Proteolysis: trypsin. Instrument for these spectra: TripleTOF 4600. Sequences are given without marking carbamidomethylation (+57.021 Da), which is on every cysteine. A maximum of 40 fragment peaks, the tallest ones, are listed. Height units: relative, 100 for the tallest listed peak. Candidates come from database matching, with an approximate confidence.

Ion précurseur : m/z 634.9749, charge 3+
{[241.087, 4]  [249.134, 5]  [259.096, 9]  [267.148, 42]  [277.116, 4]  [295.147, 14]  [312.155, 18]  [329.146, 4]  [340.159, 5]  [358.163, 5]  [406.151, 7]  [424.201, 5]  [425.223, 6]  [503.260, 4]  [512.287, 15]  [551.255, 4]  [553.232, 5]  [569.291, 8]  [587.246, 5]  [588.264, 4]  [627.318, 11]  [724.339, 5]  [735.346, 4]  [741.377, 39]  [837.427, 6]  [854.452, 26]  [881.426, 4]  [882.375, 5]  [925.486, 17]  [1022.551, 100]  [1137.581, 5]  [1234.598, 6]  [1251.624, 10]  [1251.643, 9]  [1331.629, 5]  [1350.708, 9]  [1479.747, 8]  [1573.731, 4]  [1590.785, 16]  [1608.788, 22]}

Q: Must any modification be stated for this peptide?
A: No, none.

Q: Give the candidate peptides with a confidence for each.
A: FFEEVNDPALNDSLHR (confident, 99%)

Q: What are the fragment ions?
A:
- 259.096: internal EE
- 267.148: a2
- 295.147: b2
- 358.163: internal EEV
- 503.260: y9-NH3^2+
- 512.287: y4
- 553.232: b4
- 569.291: y10^2+
- 627.318: y5
- 724.339: y6-NH3
- 741.377: y6
- 837.427: y7-NH3
- 854.452: y7
- 925.486: y8
- 1022.551: y9
- 1137.581: y10
- 1234.598: y11-NH3
- 1251.624: y11
- 1350.708: y12
- 1479.747: y13
- 1573.731: b14-H2O
- 1590.785: y14-H2O
- 1608.788: y14

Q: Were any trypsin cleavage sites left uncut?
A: None were missed.

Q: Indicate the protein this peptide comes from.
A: Very long-chain specific acyl-CoA dehydrogenase, mitochondrial (acadvl.L, A0A1L8H4A9), residues 96 to 111.

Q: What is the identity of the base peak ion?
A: The ion at m/z 1022.551 is y9, corresponding to the last 9 residues (PALNDSLHR), charge 1+.

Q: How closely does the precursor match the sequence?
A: The computed m/z is 634.9709; the error is therefore +6.3 ppm.